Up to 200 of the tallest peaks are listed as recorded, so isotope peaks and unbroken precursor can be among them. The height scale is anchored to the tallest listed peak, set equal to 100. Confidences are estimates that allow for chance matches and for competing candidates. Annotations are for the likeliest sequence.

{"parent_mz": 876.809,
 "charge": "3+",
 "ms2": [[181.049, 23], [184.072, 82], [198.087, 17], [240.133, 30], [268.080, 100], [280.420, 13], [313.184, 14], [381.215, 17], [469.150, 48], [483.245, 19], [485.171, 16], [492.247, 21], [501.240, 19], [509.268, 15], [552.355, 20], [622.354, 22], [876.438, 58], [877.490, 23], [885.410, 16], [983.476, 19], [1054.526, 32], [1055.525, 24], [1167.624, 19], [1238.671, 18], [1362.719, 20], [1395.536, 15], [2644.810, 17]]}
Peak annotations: 313.184 ALQ internal | 381.215 y3 | 483.245 b10-18^2 | 492.247 b10^2 | 501.240 b5 | 509.268 y4 | 622.354 y5 | 983.476 b10 | 1054.526 b11 | 1055.525 b11 13C | 1167.624 b12 | 1362.719 y15
Putative peptide: ESGARPGQTVAIVGAGGGLGSLALQYAK (0.90)
PTMs: none
Elemental formula: C114H190N34O37
Matched intensity: 33%
Bond coverage: 8 of 27
Precursor neutral mass: 2627.405 Da
Stretches of unproven order: E1-R5, P6-V10, G14-A23, Y26-K28

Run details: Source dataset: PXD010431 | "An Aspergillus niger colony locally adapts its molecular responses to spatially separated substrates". The sample is from Aspergillus niger. Experimental condition: extract: tryptic peptides. Cleaved with trypsin. What were the spectra measured on? Q Exactive.